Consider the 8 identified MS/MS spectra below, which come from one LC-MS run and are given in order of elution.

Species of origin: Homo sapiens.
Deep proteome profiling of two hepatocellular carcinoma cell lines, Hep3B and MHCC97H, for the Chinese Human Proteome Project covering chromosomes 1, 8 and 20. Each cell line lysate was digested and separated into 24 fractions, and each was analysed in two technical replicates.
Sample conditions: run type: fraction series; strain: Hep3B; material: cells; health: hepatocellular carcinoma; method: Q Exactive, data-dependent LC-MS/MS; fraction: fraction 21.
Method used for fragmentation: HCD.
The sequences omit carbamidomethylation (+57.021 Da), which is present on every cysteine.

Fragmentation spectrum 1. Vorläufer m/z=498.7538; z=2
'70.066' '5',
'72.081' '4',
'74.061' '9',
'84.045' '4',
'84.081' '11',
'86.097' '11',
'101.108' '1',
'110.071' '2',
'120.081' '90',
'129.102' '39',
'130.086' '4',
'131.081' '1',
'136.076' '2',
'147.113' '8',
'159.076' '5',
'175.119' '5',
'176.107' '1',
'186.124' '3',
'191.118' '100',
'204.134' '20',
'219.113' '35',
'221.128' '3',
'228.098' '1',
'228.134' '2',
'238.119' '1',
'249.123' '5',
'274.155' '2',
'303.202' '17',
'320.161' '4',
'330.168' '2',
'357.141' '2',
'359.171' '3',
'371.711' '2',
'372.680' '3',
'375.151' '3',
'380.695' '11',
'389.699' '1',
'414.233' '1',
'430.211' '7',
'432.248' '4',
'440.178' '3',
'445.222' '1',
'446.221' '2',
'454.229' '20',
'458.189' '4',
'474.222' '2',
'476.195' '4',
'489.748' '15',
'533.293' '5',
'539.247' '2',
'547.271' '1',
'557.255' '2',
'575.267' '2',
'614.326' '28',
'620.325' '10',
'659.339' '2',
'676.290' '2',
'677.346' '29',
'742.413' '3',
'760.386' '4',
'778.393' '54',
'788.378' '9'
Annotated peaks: 147.113 -> y1, 204.134 -> y2, 303.202 -> y3, 432.248 -> y4, 533.293 -> y5, 620.325 -> y6, 677.346 -> y7, 778.393 -> y8, 389.699 -> y8(2+), 219.113 -> b2, 320.161 -> b3, 129.102 -> y1-H2O, 130.086 -> y1-NH3, 186.124 -> y2-H2O, 414.233 -> y4-H2O, 659.339 -> y7-H2O, 330.168 -> y7-H2O(2+), 760.386 -> y8-H2O, 380.695 -> y8-H2O(2+), 454.229 -> y9-H2O(2+), 359.171 -> b4-H2O, 676.290 -> b7-H2O, 191.118 -> a2, 489.748 -> precursor-H2O(2+), 131.081 -> TG-CO internal, 159.076 -> TG internal, 221.128 -> FT-CO internal, 249.123 -> FT internal, 375.151 -> GSTE internal, 72.081 -> imm(V), 74.061 -> imm(T), 84.045 -> imm(E-H2O), 84.081 -> imm(K-NH3), 101.108 -> imm(K), 120.081 -> imm(F)
Matches:
1. AFTGSTEVGK | 99%
Error: +0.7 ppm

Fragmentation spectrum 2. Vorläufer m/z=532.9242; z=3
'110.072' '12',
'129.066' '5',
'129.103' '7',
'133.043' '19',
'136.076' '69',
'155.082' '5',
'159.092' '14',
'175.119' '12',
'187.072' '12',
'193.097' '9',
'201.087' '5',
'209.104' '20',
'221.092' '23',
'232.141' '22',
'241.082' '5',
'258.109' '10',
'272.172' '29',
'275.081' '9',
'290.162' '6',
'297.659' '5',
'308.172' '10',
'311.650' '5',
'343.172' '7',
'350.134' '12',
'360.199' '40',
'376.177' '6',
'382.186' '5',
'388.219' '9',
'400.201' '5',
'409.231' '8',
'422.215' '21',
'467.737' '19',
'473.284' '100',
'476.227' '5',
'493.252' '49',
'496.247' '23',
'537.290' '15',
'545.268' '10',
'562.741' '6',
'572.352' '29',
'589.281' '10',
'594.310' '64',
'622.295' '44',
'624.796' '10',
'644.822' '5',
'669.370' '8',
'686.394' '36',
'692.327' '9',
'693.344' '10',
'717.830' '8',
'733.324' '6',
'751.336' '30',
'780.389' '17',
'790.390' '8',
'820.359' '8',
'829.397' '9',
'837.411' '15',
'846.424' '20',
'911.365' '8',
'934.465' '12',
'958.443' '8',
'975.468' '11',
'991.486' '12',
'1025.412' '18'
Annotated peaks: 175.119 -> y1, 232.141 -> y2, 360.199 -> y3, 473.284 -> y4, 572.352 -> y5, 686.394 -> y6, 846.424 -> y7, 975.468 -> y8, 209.104 -> b2, 308.172 -> b3, 422.215 -> b4, 493.252 -> b5, 622.295 -> b6, 311.650 -> b6(2+), 751.336 -> b7, 376.177 -> b7(2+), 911.365 -> b8, 1025.412 -> b9, 562.741 -> b10(2+), 343.172 -> y3-NH3, 669.370 -> y6-NH3, 829.397 -> y7-NH3, 958.443 -> y8-NH3, 290.162 -> b3-H2O, 476.227 -> b5-NH3, 733.324 -> b7-H2O, 201.087 -> AE internal, 275.081 -> CN internal, 110.072 -> imm(H), 133.043 -> imm(C(cam))
Matches:
1. HAVNAEECNVLQGR | 99%
Error: +2.1 ppm | Protein: Enoyl-CoA delta isomerase 2 (ECI2, O75521) | Species: Homo sapiens

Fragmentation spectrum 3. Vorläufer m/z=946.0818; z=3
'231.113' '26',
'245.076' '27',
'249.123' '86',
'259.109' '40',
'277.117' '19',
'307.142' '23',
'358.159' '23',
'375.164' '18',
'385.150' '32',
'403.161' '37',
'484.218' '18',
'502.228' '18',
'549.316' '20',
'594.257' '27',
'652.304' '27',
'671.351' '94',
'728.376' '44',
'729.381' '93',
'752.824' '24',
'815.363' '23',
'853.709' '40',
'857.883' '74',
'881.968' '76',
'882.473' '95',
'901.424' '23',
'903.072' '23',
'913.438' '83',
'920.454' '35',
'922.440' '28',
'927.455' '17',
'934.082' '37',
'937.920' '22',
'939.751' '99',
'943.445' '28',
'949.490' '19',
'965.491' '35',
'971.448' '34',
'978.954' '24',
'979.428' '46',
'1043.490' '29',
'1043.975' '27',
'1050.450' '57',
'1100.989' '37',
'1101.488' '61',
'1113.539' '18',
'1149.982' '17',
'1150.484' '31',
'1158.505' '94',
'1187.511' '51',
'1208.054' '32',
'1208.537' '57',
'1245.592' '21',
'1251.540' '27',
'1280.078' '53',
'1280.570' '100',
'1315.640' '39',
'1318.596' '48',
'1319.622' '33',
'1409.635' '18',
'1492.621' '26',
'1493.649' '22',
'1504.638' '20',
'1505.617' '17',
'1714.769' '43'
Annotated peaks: 307.142 -> y2, 979.428 -> y7, 1050.450 -> y8, 1187.511 -> y9, 594.257 -> y9(2+), 1504.638 -> y11, 752.824 -> y11(2+), 1714.769 -> y13, 857.883 -> y13(2+), 978.954 -> y15(2+), 1043.490 -> y16(2+), 1100.989 -> y17(2+), 1158.505 -> y18(2+), 1208.054 -> y19(2+), 1251.540 -> y20(2+), 1280.078 -> y21(2+), 853.709 -> y21(3+), 277.117 -> b2, 913.438 -> y14-NH3(2+), 1149.982 -> y18-NH3(2+), 259.109 -> b2-H2O, 403.161 -> b4-H2O, 502.228 -> b5-H2O, 249.123 -> a2, 939.751 -> precursor-H2O(3+), 245.076 -> DE internal, 1101.488 -> y17(2+) M+1, 1150.484 -> y18-NH3(2+) M+1, 1280.570 -> y21(2+) M+1
Matches:
1. EFGSVDDENKPIWMHAEEREECK via the M+1 peak | 90%
Protein: Kinesin light chain 1 (KLC1, Q07866) | Species: Homo sapiens

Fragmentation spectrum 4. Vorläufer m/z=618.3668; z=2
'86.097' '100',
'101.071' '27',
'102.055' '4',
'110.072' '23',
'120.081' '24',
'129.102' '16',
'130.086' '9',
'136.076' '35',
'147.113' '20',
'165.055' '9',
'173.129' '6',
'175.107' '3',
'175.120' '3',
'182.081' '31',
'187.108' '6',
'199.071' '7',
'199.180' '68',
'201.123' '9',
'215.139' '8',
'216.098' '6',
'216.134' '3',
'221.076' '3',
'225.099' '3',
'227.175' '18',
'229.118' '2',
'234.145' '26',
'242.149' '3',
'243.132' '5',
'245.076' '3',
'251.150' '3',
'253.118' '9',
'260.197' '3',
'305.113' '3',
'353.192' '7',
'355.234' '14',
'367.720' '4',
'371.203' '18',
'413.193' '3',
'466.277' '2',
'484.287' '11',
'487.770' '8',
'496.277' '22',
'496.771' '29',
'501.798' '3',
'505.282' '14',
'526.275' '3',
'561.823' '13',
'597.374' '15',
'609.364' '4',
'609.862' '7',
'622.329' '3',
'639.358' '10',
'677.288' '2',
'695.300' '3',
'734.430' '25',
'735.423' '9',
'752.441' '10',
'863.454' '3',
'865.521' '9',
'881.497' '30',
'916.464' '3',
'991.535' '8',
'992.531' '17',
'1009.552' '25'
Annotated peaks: 147.113 -> y1, 234.145 -> y2, 371.203 -> y3, 484.287 -> y4, 597.374 -> y5, 734.430 -> y6, 367.720 -> y6(2+), 881.497 -> y7, 1009.552 -> y8, 505.282 -> y8(2+), 561.823 -> y9(2+), 227.175 -> b2, 355.234 -> b3, 639.358 -> b5, 752.441 -> b6, 865.521 -> b7, 501.798 -> b8(2+), 129.102 -> y1-H2O, 130.086 -> y1-NH3, 216.134 -> y2-H2O, 353.192 -> y3-H2O, 466.277 -> y4-H2O, 992.531 -> y8-NH3, 496.277 -> y8-H2O(2+), 496.771 -> y8-NH3(2+), 622.329 -> b5-NH3, 735.423 -> b6-NH3, 199.180 -> a2, 609.364 -> precursor-H2O(2+), 225.099 -> HS internal, 242.149 -> IQ internal, 251.150 -> HL internal, 413.193 -> QFH internal, 526.275 -> IQFH internal, 86.097 -> imm(L/I), 101.071 -> imm(Q), 110.072 -> imm(H), 120.081 -> imm(F)
Matches:
1. LIQFHLLHSK | 99%
Error: +0.3 ppm | Protein: AP-2 complex subunit alpha-2 (AP2A2, O94973) | Species: Homo sapiens

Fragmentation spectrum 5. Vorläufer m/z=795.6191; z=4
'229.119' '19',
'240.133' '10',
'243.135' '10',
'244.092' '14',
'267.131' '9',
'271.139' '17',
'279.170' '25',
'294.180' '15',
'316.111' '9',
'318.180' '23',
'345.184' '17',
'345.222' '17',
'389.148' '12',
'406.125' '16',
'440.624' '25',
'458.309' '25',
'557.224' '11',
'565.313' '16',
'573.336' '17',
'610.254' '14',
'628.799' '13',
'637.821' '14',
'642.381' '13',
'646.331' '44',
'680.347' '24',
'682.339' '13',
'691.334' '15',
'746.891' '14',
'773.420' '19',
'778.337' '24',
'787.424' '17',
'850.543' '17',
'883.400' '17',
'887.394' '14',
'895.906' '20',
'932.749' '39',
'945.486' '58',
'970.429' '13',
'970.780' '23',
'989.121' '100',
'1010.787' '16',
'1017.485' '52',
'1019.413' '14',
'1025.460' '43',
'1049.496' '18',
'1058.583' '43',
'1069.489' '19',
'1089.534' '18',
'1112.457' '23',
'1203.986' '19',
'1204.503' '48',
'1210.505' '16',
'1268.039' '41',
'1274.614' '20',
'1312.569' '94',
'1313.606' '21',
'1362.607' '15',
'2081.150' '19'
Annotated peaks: 345.222 -> y3, 458.309 -> y4, 573.336 -> y5, 773.420 -> y7, 1017.485 -> y9, 1274.614 -> y11, 637.821 -> y11(2+), 895.906 -> y15(2+), 1203.986 -> y20(2+), 1268.039 -> y21(2+), 883.400 -> y22(3+), 989.121 -> y25(3+), 271.139 -> b3, 628.799 -> y11-H2O(2+), 887.394 -> y15-NH3(2+), 318.180 -> GIF internal
Matches:
1. NVGIFLKNEDEEEEEEEKDEAEDLLGR via the M+1 peak | 90%
Protein: FACT complex subunit SPT16 (SUPT16H, Q9Y5B9) | Species: Homo sapiens

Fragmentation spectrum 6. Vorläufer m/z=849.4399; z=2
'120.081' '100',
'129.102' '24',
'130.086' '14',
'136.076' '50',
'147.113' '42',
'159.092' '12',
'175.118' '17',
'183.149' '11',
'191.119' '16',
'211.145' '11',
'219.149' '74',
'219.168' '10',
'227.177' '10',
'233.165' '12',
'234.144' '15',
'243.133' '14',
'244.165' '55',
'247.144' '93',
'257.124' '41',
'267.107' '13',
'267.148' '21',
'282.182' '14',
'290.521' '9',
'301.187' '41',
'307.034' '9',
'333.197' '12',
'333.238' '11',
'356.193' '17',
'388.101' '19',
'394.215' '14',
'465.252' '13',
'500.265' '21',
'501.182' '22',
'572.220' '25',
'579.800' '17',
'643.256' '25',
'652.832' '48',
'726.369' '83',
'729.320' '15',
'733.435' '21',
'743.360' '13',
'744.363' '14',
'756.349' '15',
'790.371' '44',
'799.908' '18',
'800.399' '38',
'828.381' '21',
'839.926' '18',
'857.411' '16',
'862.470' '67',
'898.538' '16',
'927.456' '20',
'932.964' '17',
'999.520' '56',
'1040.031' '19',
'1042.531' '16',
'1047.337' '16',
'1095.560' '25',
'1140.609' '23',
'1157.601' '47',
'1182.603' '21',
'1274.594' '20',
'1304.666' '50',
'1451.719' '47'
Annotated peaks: 147.113 -> y1, 244.165 -> y2, 301.187 -> y3, 733.435 -> y7, 862.470 -> y8, 999.520 -> y9, 500.265 -> y9(2+), 1157.601 -> y11, 1304.666 -> y12, 652.832 -> y12(2+), 1451.719 -> y13, 726.369 -> y13(2+), 799.908 -> y14(2+), 247.144 -> b2, 394.215 -> b3, 129.102 -> y1-H2O, 130.086 -> y1-NH3, 219.149 -> a2, 267.107 -> HE internal, 120.081 -> imm(F)
Matches:
1. VFFFGTHETAFLGPK | 99%
Error: +2.3 ppm | Protein: Hepatoma-derived growth factor (HDGF, P51858) | Species: Homo sapiens

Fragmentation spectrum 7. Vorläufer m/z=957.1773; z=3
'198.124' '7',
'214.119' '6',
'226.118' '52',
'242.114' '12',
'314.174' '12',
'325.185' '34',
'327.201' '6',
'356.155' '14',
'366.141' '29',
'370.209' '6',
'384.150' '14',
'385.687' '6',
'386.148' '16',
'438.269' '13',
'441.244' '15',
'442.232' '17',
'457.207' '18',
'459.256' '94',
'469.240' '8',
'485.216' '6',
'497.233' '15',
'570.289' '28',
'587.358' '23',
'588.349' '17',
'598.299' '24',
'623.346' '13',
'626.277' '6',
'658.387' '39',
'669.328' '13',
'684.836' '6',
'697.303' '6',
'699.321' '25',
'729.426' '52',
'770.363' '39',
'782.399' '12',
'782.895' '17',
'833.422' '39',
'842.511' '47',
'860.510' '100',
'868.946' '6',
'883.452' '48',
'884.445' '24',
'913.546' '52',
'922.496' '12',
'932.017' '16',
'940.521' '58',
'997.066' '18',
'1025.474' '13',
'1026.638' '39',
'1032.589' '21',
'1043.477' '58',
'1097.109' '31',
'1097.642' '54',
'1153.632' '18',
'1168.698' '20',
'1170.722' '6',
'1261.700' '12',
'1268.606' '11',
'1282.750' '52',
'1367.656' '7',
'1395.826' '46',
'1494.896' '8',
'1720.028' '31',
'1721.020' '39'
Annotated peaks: 459.256 -> y4, 587.358 -> y5, 658.387 -> y6, 729.426 -> y7, 842.511 -> y8, 913.546 -> y9, 1026.638 -> y10, 1168.698 -> y12, 1282.750 -> y13, 1395.826 -> y14, 1494.896 -> y15, 1720.028 -> y17, 860.510 -> y17(2+), 940.521 -> y18(2+), 997.066 -> y19(2+), 1032.589 -> y20(2+), 1097.109 -> y21(2+), 1153.632 -> y22(2+), 441.244 -> y4-H2O, 442.232 -> y4-NH3, 932.017 -> y18-NH3(2+), 198.124 -> PQ-CO internal, 226.118 -> PQ internal, 325.185 -> PQV internal, 327.201 -> VIN internal, 370.209 -> INAA internal, 386.148 -> CPQ internal, 438.269 -> PQVI internal, 485.216 -> CPQV internal, 1721.020 -> y17 M+1
Matches:
1. [Carbamyl]-M[Oxidation]SASQLEALCPQVINAALALAAKPQSK | 90%
Error: +9.2 ppm | Protein: Catenin alpha-1 (CTNNA1, P35221) | Species: Homo sapiens

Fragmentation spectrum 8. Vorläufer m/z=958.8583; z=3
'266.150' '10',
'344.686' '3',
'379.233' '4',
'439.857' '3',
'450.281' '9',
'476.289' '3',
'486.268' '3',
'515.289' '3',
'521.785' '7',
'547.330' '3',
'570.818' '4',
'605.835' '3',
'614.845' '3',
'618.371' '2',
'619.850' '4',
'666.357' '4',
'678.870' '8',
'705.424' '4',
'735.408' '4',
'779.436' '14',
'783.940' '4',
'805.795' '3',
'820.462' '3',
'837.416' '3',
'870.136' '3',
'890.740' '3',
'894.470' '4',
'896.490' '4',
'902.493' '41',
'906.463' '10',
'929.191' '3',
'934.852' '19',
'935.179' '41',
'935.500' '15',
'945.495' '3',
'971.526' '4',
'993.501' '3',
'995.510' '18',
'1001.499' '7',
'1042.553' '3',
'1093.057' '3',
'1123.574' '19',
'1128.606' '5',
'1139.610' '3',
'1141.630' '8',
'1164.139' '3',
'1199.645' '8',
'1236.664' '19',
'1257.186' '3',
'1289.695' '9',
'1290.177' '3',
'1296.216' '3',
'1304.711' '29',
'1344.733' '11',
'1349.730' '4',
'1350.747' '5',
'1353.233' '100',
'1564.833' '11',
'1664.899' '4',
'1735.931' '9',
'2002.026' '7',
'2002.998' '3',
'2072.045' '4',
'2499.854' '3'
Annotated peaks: 450.281 -> y3, 666.357 -> y5, 779.436 -> y6, 894.470 -> y7, 995.510 -> y8, 1123.574 -> y9, 1236.664 -> y10, 1349.730 -> y11, 1564.833 -> y13, 2072.045 -> y18, 1128.606 -> y20(2+), 1164.139 -> y21(2+), 1199.645 -> y22(2+), 1304.711 -> y24(2+), 870.136 -> y24(3+), 1353.233 -> y25(2+), 902.493 -> y25(3+), 266.150 -> b3, 476.289 -> b5, 547.330 -> b6, 618.371 -> b7, 1139.610 -> b12, 605.835 -> b13(2+), 1296.216 -> y24-NH3(2+), 1344.733 -> y25-NH3(2+), 379.233 -> PPLA internal
Matches:
1. APPPLAAALAHEAVSQLLQTDLSEFRK via the M+1 peak | 90%
Protein: Protein phosphatase 1F (PPM1F, P49593) | Species: Homo sapiens